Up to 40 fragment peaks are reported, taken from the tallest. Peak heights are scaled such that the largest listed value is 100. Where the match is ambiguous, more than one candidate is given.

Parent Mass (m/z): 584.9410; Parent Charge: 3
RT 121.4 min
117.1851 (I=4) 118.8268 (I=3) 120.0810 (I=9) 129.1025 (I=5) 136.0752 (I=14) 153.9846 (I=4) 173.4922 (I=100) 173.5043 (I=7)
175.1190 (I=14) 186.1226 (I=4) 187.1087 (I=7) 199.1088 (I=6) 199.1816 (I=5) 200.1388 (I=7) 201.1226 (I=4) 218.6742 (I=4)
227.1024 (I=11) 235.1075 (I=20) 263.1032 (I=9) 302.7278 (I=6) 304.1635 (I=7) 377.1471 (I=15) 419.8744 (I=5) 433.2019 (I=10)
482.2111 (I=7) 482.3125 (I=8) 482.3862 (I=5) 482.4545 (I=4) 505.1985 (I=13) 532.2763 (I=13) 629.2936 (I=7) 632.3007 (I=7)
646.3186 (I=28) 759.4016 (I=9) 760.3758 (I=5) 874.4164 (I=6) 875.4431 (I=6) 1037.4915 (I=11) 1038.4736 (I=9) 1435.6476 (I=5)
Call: DFNLPEYDLNVEER (confidence 99%)
Calculated monoisotopic mass: 1751.8002 Da
Precursor mass error: +0.5 ppm
Share of listed intensity explained: 46%
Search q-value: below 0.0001
Source protein: Erbin (ERBIN, Q96RT1)
Location: 727-740
Observed mass: 1751.801 Da
Order not fixed by the main ion series: D1-F2, P5-E6
What each peak is: y1 (175.1190); y2 (304.1635); y3 (433.2019); y4 (532.2763); y5 (646.3186); y6 (759.4016); y7 (874.4164); y8 (1037.4915); y10++ (632.3007); b2 (263.1032); b3 (377.1471); y5-NH3 (629.2936); a2 (235.1075); int PE-CO (199.1088); int PE (227.1024); immonium F (120.0810); immonium Y (136.0752)

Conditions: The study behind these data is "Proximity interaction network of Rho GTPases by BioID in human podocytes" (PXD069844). Sample: Homo sapiens. The sample: material: immortalized podocytes, streptavidin pulldown. Digested with trypsin. Acquisition was done on Orbitrap Fusion.